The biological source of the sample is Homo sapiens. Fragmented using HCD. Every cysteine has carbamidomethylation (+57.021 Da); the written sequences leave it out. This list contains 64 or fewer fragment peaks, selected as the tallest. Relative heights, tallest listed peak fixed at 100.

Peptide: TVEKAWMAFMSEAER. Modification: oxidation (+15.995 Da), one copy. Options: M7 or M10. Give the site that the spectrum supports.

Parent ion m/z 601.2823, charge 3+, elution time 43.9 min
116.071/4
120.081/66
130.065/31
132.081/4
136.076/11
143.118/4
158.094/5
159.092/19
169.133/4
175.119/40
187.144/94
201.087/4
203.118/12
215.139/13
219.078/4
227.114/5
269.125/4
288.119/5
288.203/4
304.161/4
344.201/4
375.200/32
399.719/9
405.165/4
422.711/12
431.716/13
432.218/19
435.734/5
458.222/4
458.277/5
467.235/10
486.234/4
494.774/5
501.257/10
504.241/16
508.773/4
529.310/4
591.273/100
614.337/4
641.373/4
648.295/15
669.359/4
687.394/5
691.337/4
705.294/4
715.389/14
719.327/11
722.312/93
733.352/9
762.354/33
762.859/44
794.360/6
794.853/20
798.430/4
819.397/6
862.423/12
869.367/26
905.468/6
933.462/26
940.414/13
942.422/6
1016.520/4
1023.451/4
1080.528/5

The fragment evidence, y6 at 722.312, y7 at 869.367 and b8 at 933.462, agrees with M7 but not with M10. site: M7 | peptide: TVEKAWM[Oxidation]AFMSEAER.

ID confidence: 0.99
Labelled peaks:
y5 591.27
y6 722.31
imm. F 120.08
y1 175.12
y3 375.20
b8 933.46
y7 869.37
imm. W 159.09
y4 504.24
b6 715.39
y8 940.41
b7++ 431.72
b7-H2O++ 422.71
b7 862.42
b8++ 467.24
b9 1080.53
int. SEA 288.12
y1-NH3 158.09
int. EA 201.09
y9-CH4SO 1023.45
b9-CH4SO 1016.52
y6-NH3 705.29
b8-H2O++ 458.22
int. M[Oxidation]A 219.08
y2 304.16
y4-H2O 486.23